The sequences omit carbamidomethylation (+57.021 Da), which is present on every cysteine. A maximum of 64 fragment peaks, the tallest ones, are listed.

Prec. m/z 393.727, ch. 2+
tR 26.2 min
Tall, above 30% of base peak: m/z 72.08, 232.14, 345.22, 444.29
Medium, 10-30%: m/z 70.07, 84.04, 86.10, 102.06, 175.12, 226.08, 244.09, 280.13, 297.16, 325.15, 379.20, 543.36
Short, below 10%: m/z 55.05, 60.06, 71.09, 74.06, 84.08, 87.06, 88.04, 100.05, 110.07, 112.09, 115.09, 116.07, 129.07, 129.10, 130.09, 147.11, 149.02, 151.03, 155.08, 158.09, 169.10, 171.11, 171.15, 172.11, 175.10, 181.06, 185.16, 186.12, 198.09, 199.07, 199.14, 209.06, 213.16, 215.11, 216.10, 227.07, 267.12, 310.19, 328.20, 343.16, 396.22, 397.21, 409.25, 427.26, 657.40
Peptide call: ENVVLGR (confident)
Modified residues: none
Chemical formula: C33H59N11O11
Explained intensity: 76%
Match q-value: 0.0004
Source protein: Bifunctional DNA-directed RNA polymerase subunit beta-beta' (rpoBC, O25806)
Position in protein: 2859-2865
Protein's organism: Helicobacter pylori
Precursor neutral mass: 785.439 Da
Residues whose order the peaks leave open: none
Labelled peaks:
imm(V)	72.08
y3	345.22
y4	444.29
y2	232.14
b2-H2O	226.08
imm(E-H2O)	84.04
b3-H2O	325.15
b2	244.09
y1	175.12
y5	543.36
imm(L/I)	86.10
a1	102.06
y2-NH3	215.11
y3-NH3	328.20
internal VV-CO	171.15
y1-NH3	158.09
internal VV	199.14
internal VL-CO	185.16
a2	216.10
b2-NH3	227.07
b3	343.16
imm(R-NH3)	112.09
y6	657.40
internal LG	171.11
imm(N)	87.06
internal VL	213.16
y4-NH3	427.26

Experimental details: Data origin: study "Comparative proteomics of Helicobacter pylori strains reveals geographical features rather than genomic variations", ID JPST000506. Conditions of this sample: organism: Helicobacter pylori. The digestion used trypsin.